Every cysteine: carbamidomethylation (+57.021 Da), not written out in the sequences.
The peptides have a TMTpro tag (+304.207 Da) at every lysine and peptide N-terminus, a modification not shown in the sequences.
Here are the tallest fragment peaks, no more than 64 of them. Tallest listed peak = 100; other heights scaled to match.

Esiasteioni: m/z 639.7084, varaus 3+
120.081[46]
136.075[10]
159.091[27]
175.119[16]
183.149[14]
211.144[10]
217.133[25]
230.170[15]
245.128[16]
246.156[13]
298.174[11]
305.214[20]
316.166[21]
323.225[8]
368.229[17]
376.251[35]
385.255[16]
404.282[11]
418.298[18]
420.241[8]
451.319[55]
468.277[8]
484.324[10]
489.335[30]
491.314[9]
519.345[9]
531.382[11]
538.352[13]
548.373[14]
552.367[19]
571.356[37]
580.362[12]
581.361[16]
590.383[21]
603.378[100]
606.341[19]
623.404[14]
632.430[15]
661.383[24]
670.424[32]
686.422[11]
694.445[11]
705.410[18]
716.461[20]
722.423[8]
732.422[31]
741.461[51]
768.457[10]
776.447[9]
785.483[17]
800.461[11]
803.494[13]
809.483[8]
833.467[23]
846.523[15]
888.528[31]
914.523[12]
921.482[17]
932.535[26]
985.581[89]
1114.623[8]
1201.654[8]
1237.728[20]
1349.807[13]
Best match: ALNISEPFAVSVPLR, 99%
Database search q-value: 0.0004 | Protein match: Rho GTPase-activating protein 31 (Arhgap31, A6X8Z5) | Species: Mus musculus | Order not shown by the fragments: P13-L14
Peak annotations:
120.081: immonium F
175.119: y1
183.149: int. PL-CO
211.144: int. PL
217.133: int. PF-CO
245.128: int. PF
305.214: whole tag
316.166: int. PFA
368.229: y3-NH3
376.251: b1
385.255: y3
484.324: y4
489.335: b2
571.356: y5
603.378: b3
670.424: y6
716.461: b4
741.461: y7
785.483: b5-H2O
803.494: b5
888.528: y8
914.523: b6-H2O
932.535: b6
985.581: y9
1114.623: y10
1201.654: y11

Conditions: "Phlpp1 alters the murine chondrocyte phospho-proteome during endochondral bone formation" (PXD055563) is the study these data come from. The sample under study is from Mus musculus. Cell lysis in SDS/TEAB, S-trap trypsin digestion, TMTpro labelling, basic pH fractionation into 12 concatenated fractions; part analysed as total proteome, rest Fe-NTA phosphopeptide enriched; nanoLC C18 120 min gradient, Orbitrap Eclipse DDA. The peptides come from proteins digested with trypsin.